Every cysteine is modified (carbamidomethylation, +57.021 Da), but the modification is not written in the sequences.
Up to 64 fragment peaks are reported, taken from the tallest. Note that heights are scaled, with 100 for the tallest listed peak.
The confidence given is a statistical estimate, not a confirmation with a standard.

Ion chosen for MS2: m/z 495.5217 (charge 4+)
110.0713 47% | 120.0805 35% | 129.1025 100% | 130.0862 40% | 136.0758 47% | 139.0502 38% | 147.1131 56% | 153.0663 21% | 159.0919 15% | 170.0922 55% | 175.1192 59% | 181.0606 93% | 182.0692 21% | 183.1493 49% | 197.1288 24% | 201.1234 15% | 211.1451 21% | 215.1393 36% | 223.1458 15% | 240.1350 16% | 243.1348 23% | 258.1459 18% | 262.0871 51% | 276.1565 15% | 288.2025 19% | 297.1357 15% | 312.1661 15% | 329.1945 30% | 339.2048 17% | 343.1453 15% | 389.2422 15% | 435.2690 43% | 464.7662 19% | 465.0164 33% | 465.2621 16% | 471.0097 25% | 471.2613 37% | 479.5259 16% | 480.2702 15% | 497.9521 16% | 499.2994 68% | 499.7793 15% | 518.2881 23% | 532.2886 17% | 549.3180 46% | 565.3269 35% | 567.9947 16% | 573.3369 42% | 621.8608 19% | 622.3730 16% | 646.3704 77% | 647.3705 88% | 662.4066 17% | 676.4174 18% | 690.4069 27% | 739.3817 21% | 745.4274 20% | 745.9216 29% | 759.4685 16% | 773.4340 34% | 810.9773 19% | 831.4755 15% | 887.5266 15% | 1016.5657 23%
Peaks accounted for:
147.11	y1
276.16	y2
389.24	y3
518.29	y4
646.37	y5
759.47	y6
887.53	y7
1016.57	y8
565.33	y9²⁺
621.86	y10²⁺
690.41	y11²⁺
810.98	y13²⁺
573.34	y14³⁺
262.09	b2
129.10	y1-H2O
130.09	y1-NH3
258.15	y2-H2O
435.27	y7-H2O²⁺
499.78	y8-H2O²⁺
745.43	y12-H2O²⁺
745.92	y12-NH3²⁺
479.53	p-CH4SO⁴⁺
339.20	int PLQ
110.07	H immonium
Top candidate: NM(+15.99)PLQHLLEQIKELEK [99%]
Modifications: oxidation on M2; Chemical formula: C87H147N23O27S; Theoretical neutral mass: 1978.0557 Da; Mass error: +1.0 ppm; Intensity explained: 39%; Backbone bonds with an ion: 13 of 15; Protein match: Desmoplakin (DSP, P15924); Residues: 408-423; Taxon: Homo sapiens; Neutral mass: 1978.058 Da; Residues the ladder does not order: N1-M2, L4-Q5

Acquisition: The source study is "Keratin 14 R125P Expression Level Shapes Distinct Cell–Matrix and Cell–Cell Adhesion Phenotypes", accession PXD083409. This sample is of Homo sapiens origin. Sample conditions: material: integrin adhesion complexes from keratinocytes; time: 72 h culture; extract: DTBP-crosslinked integrin adhesion complex isolation, in-gel trypsin digestion. Protease: trypsin. For these measurements the instrument was Q Exactive HF.